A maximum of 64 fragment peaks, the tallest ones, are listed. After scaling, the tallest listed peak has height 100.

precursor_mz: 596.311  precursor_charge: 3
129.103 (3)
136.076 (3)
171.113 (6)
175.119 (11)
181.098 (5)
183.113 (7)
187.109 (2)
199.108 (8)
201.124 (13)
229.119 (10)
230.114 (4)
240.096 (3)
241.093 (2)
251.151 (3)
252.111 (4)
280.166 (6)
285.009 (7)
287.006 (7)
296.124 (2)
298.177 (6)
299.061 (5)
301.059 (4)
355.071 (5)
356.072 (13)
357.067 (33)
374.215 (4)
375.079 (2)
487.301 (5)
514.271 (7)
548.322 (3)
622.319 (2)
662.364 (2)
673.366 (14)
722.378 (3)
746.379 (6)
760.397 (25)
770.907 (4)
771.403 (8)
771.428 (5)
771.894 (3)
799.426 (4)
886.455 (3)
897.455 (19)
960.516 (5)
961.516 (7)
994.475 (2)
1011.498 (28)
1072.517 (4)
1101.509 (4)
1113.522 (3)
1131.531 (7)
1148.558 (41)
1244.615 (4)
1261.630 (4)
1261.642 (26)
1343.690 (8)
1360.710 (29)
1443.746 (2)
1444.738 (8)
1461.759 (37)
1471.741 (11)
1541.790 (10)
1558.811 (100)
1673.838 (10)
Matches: {"IDPTVLHNHSGELAQR": "99%"}
PTMs: none; Monoisotopic mass: 1785.9122 Da; Cleavages seen: 13 of 15; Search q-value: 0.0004; Protein: DNA polymerase I (polA, A0A330G2H9); Protein positions: 550-565; Observed mass: 1785.911 Da; Order not fixed by the main ion series: G11-E12, A14-Q15
Assignments: internal-PT-CO = 171.113, y1 = 175.119, internal-PT-H2O = 181.098, internal-PT = 199.108, a2 = 201.124, b2 = 229.119, internal-LH = 251.151, internal-HN = 252.111, a3 = 298.177, y3 = 374.215, y4 = 487.301, b9++ = 514.271, internal-PTVLH = 548.322, y11-H2O++ = 622.319, internal-PTVLHN = 662.364, y6 = 673.366, y13-H2O++ = 722.378, y7 = 760.397, y14-H2O++ = 770.907, y14-NH3++ = 771.403, y14-NH3++ M+1 = 771.894, y8 = 897.455, y9-NH3 = 994.475, y9 = 1011.498, y10-NH3 = 1131.531, y10 = 1148.558, y11-NH3 = 1244.615, y11 = 1261.642, y12-NH3 = 1343.690, y12 = 1360.710, y13-H2O = 1443.746, y13-NH3 = 1444.738, y13 = 1461.759, y14-NH3 = 1541.790, y14 = 1558.811, y15 = 1673.838

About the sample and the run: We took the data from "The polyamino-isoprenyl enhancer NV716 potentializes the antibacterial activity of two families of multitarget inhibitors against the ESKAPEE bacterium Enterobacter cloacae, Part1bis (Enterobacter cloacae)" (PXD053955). Origin (species): Enterobacter cloacae. Recorded for this sample: strain: ATCC 23355; material: cell lysate; extract: streptavidin enrichment of click-labelled proteins. The protein sample was treated with trypsin for digestion. The mass spectrometer used for acquisition was Q Exactive Plus. Fragment peaks have been charge-reduced to 1+ wherever their charge could be determined.